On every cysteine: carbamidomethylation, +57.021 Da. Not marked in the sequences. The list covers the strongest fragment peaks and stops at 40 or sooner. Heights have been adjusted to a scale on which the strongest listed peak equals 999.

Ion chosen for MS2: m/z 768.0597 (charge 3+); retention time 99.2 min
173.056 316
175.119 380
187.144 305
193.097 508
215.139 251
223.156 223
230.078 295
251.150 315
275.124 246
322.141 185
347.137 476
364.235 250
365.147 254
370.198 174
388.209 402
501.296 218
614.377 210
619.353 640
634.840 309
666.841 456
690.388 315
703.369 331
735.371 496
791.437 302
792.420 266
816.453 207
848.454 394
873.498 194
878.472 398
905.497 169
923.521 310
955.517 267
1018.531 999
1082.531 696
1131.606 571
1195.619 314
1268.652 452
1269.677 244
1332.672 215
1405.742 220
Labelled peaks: 175.119: y1; 619.353: y5; 690.388: y6; 791.437: y7; 878.472: y8; 1082.531: y10; 1195.619: y11; 1332.672: y12; 666.841: y12²⁺; 735.371: y13²⁺; 848.454: y15²⁺; 955.517: y17²⁺; 173.056: b2; 230.078: b3; 1018.531: y10-CH4SO; 634.840: y12-CH4SO²⁺; 1405.742: y13-CH4SO; 703.369: y13-CH4SO²⁺; 816.453: y15-CH4SO²⁺; 923.521: y17-CH4SO²⁺; 322.141: int. GYT; 364.235: int. LIH; 388.209: int. IHH; 501.296: int. LIHH
Sequence: GDGYTILIHHIGM(+15.99)STAPALYR
Match confidence: confident, 99%
Calculated mass: 2301.1576 Da
Precursor error: -0.1 ppm
Intensity explained: 65%
Bonds covered: 13 of 20
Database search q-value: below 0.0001
Organism: Cupriavidus metallidurans
Observed mass: 2301.157 Da

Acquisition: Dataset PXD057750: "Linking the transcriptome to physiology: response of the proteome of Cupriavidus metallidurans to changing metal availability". Organism: Cupriavidus metallidurans CH34. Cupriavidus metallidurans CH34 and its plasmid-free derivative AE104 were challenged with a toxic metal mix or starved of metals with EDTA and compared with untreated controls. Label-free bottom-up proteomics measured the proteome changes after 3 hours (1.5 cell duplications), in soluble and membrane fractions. Conditions of this sample: medium: Tris-buffered mineral salt medium with sodium gluconate. The digest was prepared with trypsin. Note that the data were acquired on Orbitrap Exploris 480 with HCD fragmentation.